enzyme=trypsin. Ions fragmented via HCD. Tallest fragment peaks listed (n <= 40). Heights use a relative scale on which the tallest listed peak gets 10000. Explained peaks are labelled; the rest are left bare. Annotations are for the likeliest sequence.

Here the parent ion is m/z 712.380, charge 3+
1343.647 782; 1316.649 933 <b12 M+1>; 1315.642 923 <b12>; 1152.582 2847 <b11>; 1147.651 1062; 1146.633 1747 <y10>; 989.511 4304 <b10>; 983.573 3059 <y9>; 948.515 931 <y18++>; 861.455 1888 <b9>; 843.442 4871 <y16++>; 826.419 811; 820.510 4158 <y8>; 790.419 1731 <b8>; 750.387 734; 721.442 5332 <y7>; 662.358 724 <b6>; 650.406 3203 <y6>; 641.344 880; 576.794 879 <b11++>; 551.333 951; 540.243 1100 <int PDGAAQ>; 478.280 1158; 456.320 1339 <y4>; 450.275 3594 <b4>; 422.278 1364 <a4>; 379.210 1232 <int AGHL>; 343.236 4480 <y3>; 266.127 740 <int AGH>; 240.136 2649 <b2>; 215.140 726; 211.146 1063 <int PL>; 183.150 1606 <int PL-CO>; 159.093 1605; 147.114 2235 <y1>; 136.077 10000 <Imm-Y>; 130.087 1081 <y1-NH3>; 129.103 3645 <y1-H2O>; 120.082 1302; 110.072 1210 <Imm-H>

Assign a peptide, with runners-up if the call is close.
[Gln->pyro-Glu]-QKPLPDGAAQYYVAGHLPVK (fairly high, 90%)

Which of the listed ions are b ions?
b2, b4, b6, b8, b9, b10, b11 and b12.

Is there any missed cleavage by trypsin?
There are none.